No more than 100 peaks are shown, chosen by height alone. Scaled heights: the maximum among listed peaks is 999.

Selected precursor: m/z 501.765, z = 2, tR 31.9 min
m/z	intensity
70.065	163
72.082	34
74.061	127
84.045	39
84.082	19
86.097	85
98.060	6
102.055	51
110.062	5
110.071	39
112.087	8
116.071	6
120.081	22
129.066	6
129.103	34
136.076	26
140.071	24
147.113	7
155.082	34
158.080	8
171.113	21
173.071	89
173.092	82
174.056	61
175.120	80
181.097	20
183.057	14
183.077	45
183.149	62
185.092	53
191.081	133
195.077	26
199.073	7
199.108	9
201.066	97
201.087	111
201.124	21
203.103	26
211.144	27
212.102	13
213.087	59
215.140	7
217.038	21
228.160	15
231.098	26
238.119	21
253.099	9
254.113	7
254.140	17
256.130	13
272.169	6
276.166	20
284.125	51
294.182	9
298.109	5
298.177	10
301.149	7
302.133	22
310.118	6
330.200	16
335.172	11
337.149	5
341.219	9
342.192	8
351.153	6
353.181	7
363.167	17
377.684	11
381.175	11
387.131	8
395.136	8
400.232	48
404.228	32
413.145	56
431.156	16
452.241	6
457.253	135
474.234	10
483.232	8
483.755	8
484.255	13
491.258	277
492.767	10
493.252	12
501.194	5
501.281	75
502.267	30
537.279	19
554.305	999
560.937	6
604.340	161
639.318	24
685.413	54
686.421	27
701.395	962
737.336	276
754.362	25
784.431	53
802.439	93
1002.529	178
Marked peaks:
175.120	y1
276.166	y2
404.228	y3
491.258	y4
604.340	y5
701.395	y6
802.439	y7
201.087	b2
302.133	b3
474.234	y4-NH3
342.192	y6-H2O 2+
784.431	y7-H2O
183.077	b2-H2O
284.125	b3-H2O
381.175	b4-H2O
102.055	a1
173.092	a2
493.252	precursor-NH3 2+
171.113	int. TP-CO
181.097	int. TP-H2O
183.149	int. PL-CO
199.108	int. TP
201.124	int. LS
211.144	int. PL
298.177	int. PLS
70.065	immonium P
74.061	immonium T
84.045	immonium E-H2O
86.097	immonium L/I
112.087	immonium R-NH3
Leading candidate: EATPLSQTR
Confidence in the match: firm
Modifications: none; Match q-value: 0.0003; Taxon: Homo sapiens; Measured neutral mass: 1001.515 Da

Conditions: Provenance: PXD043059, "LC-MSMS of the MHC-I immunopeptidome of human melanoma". Species: Homo sapiens. Sample conditions: extract: MHC class I immunoprecipitated peptides. The peptides went into the measurement without being digested by a protease. The mass spectrometer used for acquisition was orbitrap.